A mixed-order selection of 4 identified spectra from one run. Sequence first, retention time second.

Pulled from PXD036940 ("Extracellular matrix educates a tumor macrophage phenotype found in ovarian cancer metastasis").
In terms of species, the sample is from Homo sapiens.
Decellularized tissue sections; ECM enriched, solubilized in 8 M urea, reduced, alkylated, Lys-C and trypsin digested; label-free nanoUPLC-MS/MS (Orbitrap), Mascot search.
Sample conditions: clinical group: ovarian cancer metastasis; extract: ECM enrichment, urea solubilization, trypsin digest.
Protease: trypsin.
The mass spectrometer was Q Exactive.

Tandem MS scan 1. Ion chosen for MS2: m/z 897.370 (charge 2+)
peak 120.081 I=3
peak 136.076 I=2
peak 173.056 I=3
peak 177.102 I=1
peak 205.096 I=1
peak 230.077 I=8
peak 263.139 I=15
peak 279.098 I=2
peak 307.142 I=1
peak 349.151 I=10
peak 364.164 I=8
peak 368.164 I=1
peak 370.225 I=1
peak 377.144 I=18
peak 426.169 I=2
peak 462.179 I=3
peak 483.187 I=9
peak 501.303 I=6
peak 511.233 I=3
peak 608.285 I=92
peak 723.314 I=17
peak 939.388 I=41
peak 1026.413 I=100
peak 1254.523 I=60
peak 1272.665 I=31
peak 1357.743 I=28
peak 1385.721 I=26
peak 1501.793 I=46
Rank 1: (+43.01)-EGFYDLSSEDPFGC(+57.02)K
Assignment confidence: probable, 90%
Explained peaks:
120.081 → imm(F)
136.076 → imm(Y)
173.056 → b1
177.102 → internal-GF-CO
205.096 → internal-GF
230.077 → b2
279.098 → internal-YD
307.142 → y2
349.151 → a3
364.164 → y3
377.144 → b3
426.169 → internal-FYD
462.179 → internal-PFGC(+57.02)
483.187 → internal-GFYD
511.233 → y4
608.285 → y5
723.314 → y6
939.388 → y8
1026.413 → y9
1254.523 → y11
Elution time: 112.9 minutes

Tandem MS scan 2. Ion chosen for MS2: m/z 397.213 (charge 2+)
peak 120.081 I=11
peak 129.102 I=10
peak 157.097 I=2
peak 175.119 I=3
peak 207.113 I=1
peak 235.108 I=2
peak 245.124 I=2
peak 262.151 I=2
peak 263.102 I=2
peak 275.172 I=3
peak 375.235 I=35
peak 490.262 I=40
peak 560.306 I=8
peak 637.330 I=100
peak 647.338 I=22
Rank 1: GVFDLSR
Assignment confidence: confident, 99%
Explained peaks:
120.081 → imm(F)
129.102 → a2
157.097 → b2
175.119 → y1
235.108 → internal-FD-CO
245.124 → y2-NH3
262.151 → y2
263.102 → internal-FD
375.235 → y3
490.262 → y4
637.330 → y5
Elution time: 66.7 minutes

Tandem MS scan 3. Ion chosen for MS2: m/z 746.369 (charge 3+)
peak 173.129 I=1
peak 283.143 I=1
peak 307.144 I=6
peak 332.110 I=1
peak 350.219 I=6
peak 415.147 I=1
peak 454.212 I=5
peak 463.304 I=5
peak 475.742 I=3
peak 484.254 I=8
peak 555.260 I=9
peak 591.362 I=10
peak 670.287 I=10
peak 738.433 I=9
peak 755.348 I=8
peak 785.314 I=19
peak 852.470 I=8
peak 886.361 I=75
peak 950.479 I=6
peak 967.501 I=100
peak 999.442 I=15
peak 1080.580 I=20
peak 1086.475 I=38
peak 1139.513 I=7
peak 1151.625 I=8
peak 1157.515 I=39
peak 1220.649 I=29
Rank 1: VIHLQFNN(+0.98)IASITDDTFC(+57.02)K
Assignment confidence: probable, 95%
Could also be: VIHLQFN(+0.98)NIASITDDTFC(+57.02)K (unlikely, 5%)
Explained peaks, assuming the first:
307.144 → y2
332.110 → internal-TDD
350.219 → b3
454.212 → y3
463.304 → b4
475.742 → b8-NH3^2+
484.254 → b8^2+
555.260 → y4
591.362 → b5
670.287 → y5
738.433 → b6
785.314 → y6
852.470 → b7
886.361 → y7
950.479 → b8-NH3
967.501 → b8
999.442 → y8
1080.580 → b9
1086.475 → y9
1139.513 → y10-H2O
1151.625 → b10
1157.515 → y10
1220.649 → b11-H2O
Elution time: 103.2 minutes

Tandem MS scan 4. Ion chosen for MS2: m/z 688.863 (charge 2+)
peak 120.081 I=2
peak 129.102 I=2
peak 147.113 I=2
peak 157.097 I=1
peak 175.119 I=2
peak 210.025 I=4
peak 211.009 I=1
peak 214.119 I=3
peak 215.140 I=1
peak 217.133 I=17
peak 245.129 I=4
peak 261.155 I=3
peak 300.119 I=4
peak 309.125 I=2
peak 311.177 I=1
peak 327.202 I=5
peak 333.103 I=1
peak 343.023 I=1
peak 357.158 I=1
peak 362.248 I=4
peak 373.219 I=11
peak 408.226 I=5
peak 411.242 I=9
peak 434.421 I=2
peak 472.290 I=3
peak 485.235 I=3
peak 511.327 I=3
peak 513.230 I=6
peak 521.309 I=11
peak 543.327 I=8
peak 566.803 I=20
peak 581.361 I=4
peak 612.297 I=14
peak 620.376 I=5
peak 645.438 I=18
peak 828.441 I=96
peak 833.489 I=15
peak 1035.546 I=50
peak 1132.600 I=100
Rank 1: PFPSDGGVVLFNK
Assignment confidence: confident, 99%
Explained peaks:
120.081 → imm(F)
129.102 → y1-H2O
147.113 → y1
157.097 → internal-GV
214.119 → internal-GGV
217.133 → a2
245.129 → b2
261.155 → y2
300.119 → internal-PSD
408.226 → y3
513.230 → internal-PSDGGV
521.309 → y4
566.803 → y11^2+
620.376 → y5
833.489 → y8
1035.546 → y10
1132.600 → y11
Elution time: 86.5 minutes